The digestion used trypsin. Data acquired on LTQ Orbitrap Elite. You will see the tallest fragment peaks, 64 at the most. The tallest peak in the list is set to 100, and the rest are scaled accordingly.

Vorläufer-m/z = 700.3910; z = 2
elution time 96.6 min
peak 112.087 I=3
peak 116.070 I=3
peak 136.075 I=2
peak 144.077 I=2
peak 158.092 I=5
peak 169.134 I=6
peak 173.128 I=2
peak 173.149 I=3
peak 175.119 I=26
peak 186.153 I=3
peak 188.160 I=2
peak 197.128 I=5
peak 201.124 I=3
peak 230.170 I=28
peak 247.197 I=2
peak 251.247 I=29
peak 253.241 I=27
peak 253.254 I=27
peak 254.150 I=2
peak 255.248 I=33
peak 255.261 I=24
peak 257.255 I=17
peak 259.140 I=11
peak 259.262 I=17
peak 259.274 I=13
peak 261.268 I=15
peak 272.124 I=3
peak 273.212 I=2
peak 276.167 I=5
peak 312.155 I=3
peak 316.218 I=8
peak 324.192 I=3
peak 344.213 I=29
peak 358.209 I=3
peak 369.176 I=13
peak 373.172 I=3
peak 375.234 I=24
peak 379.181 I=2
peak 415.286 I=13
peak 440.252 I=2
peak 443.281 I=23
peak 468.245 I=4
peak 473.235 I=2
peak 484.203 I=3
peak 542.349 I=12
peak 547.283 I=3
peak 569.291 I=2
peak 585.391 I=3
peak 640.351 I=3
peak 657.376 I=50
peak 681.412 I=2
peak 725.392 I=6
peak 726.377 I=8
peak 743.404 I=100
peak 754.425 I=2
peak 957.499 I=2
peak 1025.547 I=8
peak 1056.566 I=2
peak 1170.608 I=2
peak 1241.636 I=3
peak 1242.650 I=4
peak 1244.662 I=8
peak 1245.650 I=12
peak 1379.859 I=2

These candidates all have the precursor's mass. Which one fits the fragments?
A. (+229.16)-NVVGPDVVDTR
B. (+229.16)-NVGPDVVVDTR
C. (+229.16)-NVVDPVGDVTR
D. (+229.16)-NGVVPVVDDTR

C, sequence (+229.16)-NVVDPVGDVTR. b and y ions that find a matching peak: 7 for A, 6 for B, 13 for C and 4 for D.

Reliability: near certain
Peak identities: y7+ = 743.404, b4+ = 657.376, b1+ = 344.213, tag ion = 230.170, y1+ = 175.119, y3+ = 375.234, b2+ = 443.281, internal DPVG = 369.176, a2+ = 415.286, b3+ = 542.349, y2-NH3+ = 259.140, y7-NH3+ = 726.377, a1+ = 316.218, b8+ = 1025.547, internal PV-CO = 169.134, y7-H2O+ = 725.392, y1-NH3+ = 158.092, y2+ = 276.167, internal PV = 197.128, internal PVGDV = 468.245, y3-NH3+ = 358.209, internal VGD = 272.124, y5+ = 547.283, internal VT = 201.124, b4-NH3+ = 640.351, Imm-R-NH3 = 112.087, internal VDP = 312.155, internal GDVT = 373.172, y4-NH3+ = 473.235, y9+ = 957.499, internal PVG = 254.150, internal VT-CO = 173.128, internal PVGDVT = 569.291, b5+ = 754.425, y10+ = 1056.566